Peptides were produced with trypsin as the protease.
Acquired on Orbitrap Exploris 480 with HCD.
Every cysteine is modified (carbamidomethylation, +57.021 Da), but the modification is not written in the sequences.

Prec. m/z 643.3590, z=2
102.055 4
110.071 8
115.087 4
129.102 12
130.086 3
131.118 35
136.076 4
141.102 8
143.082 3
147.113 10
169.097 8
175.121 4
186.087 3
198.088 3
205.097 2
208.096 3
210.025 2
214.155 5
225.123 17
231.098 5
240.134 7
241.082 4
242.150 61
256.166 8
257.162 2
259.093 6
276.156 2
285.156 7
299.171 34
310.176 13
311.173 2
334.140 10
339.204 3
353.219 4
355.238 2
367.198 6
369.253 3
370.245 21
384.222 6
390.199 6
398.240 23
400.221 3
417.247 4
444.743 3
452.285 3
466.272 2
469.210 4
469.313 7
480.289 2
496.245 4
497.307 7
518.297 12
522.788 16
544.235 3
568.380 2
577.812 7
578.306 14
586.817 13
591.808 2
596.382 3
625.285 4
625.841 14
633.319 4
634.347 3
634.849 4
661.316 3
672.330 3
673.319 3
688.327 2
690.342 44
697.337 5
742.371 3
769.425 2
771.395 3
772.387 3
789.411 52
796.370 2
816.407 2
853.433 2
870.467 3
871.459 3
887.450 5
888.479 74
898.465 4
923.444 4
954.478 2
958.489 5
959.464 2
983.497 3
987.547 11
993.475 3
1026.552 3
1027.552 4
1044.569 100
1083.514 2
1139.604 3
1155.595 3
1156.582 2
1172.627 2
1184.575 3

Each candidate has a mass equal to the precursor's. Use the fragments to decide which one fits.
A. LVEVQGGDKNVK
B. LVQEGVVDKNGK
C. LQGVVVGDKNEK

Option C: LQGVVVGDKNEK. Tally of matched b and y ions: 4 for A, 4 for B and 20 for C.

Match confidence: confident, 99%
Explained peaks:
147.113,y1 +K
276.156,y2 +E
390.199,y3 +N
518.297,y4 +K
633.319,y5 +D
690.342,y6 +G
789.411,y7 +V
888.479,y8 +V
444.743,y8^2
987.547,y9 +V
1044.569,y10 +G
522.788,y10^2
1172.627,y11 +Q
586.817,y11^2
242.150,b2 +LQ
299.171,b3 +G
398.240,b4 +V
497.307,b5 +V
596.382,b6 +V
1139.604,b11
129.102,y1-H2O
130.086,y1-NH3
672.330,y6-H2O
673.319,y6-NH3
771.395,y7-H2O
772.387,y7-NH3
870.467,y8-H2O
871.459,y8-NH3
1026.552,y10-H2O
1155.595,y11-NH3
577.812,y11-H2O^2
578.306,y11-NH3^2
225.123,b2-NH3
214.155,a2
370.245,a4
469.313,a5
568.380,a6
634.849,precursor-NH3^2
186.087,QG internal
256.166,GVV internal
285.156,QGV internal
384.222,QGVV internal
400.221,VGDK internal
102.055,immonium E